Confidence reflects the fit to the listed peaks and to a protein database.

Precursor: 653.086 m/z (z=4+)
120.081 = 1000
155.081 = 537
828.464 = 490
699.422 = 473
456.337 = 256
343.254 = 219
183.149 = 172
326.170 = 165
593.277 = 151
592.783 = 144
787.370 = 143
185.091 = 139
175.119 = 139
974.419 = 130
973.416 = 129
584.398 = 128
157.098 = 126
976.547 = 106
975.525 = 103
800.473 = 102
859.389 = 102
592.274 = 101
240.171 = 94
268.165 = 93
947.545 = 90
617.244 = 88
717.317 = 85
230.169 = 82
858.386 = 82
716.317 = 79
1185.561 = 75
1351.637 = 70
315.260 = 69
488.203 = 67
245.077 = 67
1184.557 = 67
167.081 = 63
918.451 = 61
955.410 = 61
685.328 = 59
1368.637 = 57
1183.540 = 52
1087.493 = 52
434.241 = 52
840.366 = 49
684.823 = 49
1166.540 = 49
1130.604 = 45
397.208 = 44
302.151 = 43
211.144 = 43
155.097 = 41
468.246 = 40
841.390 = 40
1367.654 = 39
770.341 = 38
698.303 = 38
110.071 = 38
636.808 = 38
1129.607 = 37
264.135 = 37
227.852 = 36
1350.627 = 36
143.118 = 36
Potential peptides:
  (+229.16)-LLQDEFPGIPSPLDAAVEC(+57.02)H(+15.99)R: fairly confident
Mods: a TMT 6/10/11-plex tag on the N-terminus, carbamidomethylation on C19 and oxidation on H20 | Calculated monoisotopic mass: 2608.3158 Da | Share of listed intensity explained: 74% | Bond coverage: 14 of 20 | Source protein: Hemopexin (HPX, P02790) | Neutral mass: 2608.315 Da
Fragment assignments: 110.071 -> H immonium, 120.081 -> F immonium, 155.081 -> int(PG), 157.098 -> int(PS-CO), 167.081 -> int(PS-H2O), 175.119 -> y1, 183.149 -> int(IP-CO), 185.091 -> int(PS), 211.144 -> int(IP), 230.169 -> tag ion, 245.077 -> int(DE), 268.165 -> int(PGI), 302.151 -> int(FPG), 315.260 -> a1, 326.170 -> int(PLD), 343.254 -> b1, 397.208 -> int(PLDA), 456.337 -> b2, 468.246 -> int(PLDAA), 488.203 -> y3, 584.398 -> b3, 592.274 -> y10(2+), 617.244 -> y4, 698.303 -> y5-H2O, 699.422 -> b4, 716.317 -> y5, 800.473 -> a5, 828.464 -> b5, 858.386 -> y7, 955.410 -> y8-H2O, 973.416 -> y8, 974.419 -> y8+i, 975.525 -> b6, 1129.607 -> b8, 1130.604 -> b8+i, 1183.540 -> y10

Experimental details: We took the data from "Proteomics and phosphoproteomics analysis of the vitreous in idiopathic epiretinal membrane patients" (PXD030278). Sample from Homo sapiens. Recorded for this sample: material: vitreous humor. The protease here was trypsin. Instrument: Orbitrap Exploris 480 (fragmentation by HCD).